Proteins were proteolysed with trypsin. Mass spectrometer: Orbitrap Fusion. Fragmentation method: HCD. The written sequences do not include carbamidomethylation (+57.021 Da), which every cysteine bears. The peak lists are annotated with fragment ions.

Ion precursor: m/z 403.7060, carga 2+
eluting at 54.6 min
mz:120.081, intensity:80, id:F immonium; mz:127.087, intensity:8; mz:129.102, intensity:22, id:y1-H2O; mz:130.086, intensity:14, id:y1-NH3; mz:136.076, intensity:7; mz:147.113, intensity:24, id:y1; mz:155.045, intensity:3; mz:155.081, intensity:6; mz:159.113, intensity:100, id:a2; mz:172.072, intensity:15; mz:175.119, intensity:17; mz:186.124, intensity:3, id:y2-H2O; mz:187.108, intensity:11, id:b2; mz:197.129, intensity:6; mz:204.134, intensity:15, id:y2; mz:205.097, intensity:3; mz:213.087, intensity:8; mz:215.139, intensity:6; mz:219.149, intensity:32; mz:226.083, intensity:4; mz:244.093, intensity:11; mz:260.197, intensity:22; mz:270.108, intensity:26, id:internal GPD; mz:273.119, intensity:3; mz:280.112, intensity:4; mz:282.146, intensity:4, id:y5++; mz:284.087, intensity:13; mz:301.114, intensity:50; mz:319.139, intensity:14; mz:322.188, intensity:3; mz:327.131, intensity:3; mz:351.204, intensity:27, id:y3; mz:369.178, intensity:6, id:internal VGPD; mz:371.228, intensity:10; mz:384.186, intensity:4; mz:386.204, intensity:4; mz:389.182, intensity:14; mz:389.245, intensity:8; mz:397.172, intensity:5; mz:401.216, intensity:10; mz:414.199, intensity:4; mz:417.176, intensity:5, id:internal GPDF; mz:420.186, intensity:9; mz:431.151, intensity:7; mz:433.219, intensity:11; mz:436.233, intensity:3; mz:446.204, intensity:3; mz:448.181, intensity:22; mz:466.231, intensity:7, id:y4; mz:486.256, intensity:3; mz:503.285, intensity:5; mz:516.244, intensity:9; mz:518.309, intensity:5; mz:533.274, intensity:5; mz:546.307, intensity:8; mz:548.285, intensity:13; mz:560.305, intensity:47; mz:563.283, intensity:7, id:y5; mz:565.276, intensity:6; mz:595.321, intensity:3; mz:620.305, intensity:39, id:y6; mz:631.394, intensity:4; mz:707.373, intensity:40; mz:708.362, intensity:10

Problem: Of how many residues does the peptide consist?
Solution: The peptide is 8 residues long.

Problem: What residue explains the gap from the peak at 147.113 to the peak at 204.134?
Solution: The distance between the peaks is 57.021, which fits the residue mass of glycine (G), 57.021.

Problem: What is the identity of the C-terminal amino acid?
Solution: Lysine (K)

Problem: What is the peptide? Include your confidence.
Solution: SVGPDFGK
Probability: 99%
Other possibilities: none

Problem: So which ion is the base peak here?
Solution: m/z 159.113 represents a2, namely the first 2 residues (SV), charge 1+, minus CO.

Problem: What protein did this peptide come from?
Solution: DNA-dependent protein kinase catalytic subunit (PRKDC, P78527), residues 2695 to 2702.

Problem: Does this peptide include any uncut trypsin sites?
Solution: Missed sites: 0.